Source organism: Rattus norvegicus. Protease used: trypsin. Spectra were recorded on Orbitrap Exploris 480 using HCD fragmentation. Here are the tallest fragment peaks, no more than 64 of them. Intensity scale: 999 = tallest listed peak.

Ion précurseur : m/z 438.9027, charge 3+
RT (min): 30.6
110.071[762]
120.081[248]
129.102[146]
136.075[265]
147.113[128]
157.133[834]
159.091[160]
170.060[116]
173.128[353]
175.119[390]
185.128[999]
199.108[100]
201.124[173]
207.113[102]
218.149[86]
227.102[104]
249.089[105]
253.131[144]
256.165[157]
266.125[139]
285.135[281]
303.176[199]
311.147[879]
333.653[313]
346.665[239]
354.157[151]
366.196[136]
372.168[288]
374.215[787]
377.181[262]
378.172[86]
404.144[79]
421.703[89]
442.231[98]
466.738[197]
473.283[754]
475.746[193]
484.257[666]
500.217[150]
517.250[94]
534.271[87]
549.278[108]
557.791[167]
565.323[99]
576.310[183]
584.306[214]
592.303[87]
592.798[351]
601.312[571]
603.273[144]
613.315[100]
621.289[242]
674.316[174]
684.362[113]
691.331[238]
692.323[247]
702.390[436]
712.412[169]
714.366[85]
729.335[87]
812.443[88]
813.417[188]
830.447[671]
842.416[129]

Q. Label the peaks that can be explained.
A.
- 175.12: y1
- 303.18: y2
- 374.22: y3
- 473.28: y4
- 702.39: y6
- 830.45: y7
- 484.26: y8^2
- 557.79: y9^2
- 601.31: y10^2
- 201.12: b2
- 613.32: b5
- 842.42: b7
- 812.44: y7-H2O
- 813.42: y7-NH3
- 475.75: y8-NH3^2
- 549.28: y9-NH3^2
- 592.30: y10-H2O^2
- 592.80: y10-NH3^2
- 173.13: a2
- 266.13: internal-HQ
- 285.14: internal-FH
- 354.16: internal-SFH-H2O
- 372.17: internal-SFH
- 110.07: imm(H)
- 120.08: imm(F)

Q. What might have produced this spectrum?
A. {"LSFHQTQVAQR": 0.99}